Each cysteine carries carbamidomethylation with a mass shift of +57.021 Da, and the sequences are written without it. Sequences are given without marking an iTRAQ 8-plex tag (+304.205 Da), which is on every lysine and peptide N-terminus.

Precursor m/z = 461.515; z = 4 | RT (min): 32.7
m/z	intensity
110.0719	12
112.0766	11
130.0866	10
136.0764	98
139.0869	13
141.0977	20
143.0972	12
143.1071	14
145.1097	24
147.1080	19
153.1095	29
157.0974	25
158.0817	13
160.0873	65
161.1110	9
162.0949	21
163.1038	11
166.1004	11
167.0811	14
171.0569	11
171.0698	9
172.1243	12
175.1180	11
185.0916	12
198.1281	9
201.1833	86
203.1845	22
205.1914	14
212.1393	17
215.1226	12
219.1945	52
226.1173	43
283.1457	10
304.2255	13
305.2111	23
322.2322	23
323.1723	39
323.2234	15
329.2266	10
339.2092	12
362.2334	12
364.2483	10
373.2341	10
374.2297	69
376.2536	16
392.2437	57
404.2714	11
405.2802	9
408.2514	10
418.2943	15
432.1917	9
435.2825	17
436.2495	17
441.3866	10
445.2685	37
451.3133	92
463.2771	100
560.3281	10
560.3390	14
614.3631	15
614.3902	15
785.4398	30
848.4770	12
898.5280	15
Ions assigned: imm. Y at 136.0764, intact tag at 305.2111, PPQ internal at 323.1723, a1 at 364.2483, b1 at 392.2437, a2 at 435.2825, b2-H2O at 445.2685, y1 at 451.3133, b2 at 463.2771, b3 at 560.3390, y2 at 614.3902, b5 at 785.4398, y4 at 848.4770, b6 at 898.5280
Top hit: SAPPQLPSFYK - 0.99
Explained intensity: 37%; Cleavages seen: 8 of 10; Protein match: ATP-dependent RNA helicase DDX42 (Ddx42, Q810A7); Residues: 51-61; Species: Mus musculus; Order not fixed by the main ion series: P4-Q5, S8-F9

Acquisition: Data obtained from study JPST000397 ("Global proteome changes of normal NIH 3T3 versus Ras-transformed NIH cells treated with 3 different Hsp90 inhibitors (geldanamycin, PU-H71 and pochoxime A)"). Species of origin: Mus musculus. The protease here was trypsin. Acquisition was done on TripleTOF 5600.